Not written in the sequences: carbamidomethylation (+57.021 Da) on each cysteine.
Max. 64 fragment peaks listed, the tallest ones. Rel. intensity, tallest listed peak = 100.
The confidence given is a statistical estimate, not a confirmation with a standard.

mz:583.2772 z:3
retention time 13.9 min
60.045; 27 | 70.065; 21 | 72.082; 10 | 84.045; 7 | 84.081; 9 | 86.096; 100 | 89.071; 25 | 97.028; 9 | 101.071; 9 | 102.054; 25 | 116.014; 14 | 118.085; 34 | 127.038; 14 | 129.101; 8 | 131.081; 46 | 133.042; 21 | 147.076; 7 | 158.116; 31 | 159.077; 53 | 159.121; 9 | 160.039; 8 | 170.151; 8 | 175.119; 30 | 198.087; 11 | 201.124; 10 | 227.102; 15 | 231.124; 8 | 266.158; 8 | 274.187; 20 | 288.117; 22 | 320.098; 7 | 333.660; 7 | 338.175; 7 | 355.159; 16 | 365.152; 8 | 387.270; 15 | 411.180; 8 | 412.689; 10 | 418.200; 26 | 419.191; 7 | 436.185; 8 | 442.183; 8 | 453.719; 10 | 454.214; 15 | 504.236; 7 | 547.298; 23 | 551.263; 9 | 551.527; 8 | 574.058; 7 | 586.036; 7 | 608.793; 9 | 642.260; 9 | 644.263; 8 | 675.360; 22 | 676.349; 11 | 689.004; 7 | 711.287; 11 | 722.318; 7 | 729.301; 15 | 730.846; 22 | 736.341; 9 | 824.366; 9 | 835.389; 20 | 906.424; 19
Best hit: SAEPEQSLACQCLVR
Conf.: confident, 99%
Mods: only the fixed ones
Formula: C70H118N22O26S2
Calculated mass: 1746.8029 Da
Cleavages seen: 10 of 14
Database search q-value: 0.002
Stretches of unproven order: S1-A2, P4-S7
Explained peaks:
60.05 → a1
70.07 → Imm-P
72.08 → Imm-V
84.05 → Imm-E-H2O
86.10 → Imm-L/I
101.07 → Imm-Q
102.05 → Imm-E
131.08 → a2
133.04 → Imm-C(cam)
159.08 → b2
175.12 → y1
201.12 → SL internal
227.10 → EP internal
274.19 → y2
288.12 → b3
355.16 → PEQ internal
387.27 → y3
418.20 → y6++
453.72 → y7++
547.30 → y4
608.79 → y10-H2O++
675.36 → y5
711.29 → b7-H2O
729.30 → b7
730.85 → y12++
824.37 → b8-H2O
835.39 → y6
906.42 → y7

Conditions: The sample analysed here came from Capra hircus. Conditions of this sample: strain: Murciano-Granadina; material: mature milk whey; time: full lactation; method: reversed-phase LC-MS/MS, positive mode, Q-TOF. Protease for the digest: trypsin.